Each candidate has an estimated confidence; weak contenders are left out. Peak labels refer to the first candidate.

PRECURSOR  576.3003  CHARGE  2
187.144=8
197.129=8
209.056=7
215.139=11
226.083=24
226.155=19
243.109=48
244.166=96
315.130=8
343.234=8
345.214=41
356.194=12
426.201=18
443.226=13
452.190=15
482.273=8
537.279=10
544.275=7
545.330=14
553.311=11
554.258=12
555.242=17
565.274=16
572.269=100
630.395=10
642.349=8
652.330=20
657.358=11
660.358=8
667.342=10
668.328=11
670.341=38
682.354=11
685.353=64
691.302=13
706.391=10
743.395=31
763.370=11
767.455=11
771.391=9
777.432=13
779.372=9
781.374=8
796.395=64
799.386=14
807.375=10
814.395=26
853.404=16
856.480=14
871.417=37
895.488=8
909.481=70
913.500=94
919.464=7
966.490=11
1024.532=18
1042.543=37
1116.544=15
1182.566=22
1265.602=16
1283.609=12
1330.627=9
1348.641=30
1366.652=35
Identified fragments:
345.214  y3
482.273  y4
553.311  y5
682.354  y6
796.395  y7
909.481  y8
243.109  b2
356.194  b3
807.375  b7
779.372  y7-NH3
226.083  b2-NH3
315.130  internal-NEA
452.190  internal-NEAH
Top candidate: NQINEAHPTK - 90%
Modified residues: none
Formula: C48H78N16O17
Theoretical neutral mass: 1150.5731 Da
Explained intensity: 24%
Bond coverage: 6 of 9
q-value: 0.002
From protein: Large ribosomal subunit protein eL20A (RPL20A, P0CX23)
Residues: 62-71
Organism: Saccharomyces cerevisiae
Measured neutral mass: 1150.586 Da
Cleavage: one end was not made by the enzyme

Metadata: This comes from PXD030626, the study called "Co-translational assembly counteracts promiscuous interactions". Sample organism: Saccharomyces cerevisiae. The sample: material: affinity pull-down eluate. The proteins were cleaved with trypsin. Instrument | Orbitrap Fusion Lumos. Fragment peaks have been charge-reduced to 1+ wherever their charge could be determined.